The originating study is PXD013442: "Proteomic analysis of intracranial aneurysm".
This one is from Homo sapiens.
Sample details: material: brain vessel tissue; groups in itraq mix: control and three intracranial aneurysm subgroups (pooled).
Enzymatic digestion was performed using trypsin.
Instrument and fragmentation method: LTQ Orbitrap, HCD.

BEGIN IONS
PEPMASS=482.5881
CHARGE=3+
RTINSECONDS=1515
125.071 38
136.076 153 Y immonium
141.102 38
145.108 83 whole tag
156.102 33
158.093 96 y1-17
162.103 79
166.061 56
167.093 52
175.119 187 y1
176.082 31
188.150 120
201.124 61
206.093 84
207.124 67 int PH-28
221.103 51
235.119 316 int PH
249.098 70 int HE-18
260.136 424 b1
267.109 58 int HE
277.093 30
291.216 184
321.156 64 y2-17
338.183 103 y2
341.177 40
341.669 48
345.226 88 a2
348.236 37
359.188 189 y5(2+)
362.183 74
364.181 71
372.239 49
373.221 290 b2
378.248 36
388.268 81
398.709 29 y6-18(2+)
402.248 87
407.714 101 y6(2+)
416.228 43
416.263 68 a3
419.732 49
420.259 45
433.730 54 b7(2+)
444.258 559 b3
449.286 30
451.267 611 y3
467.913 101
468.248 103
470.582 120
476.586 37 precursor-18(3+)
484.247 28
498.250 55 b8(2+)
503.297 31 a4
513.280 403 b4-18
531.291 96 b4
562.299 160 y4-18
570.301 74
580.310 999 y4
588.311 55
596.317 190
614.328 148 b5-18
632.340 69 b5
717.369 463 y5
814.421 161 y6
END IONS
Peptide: (itraq4)-DIASTPHELYR, almost certain
Elemental formula: C61[13C]3H100N17[15N]O20; Matched intensity: 74%; Cleavages seen: 10 of 10; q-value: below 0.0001; Residues the ladder does not order: none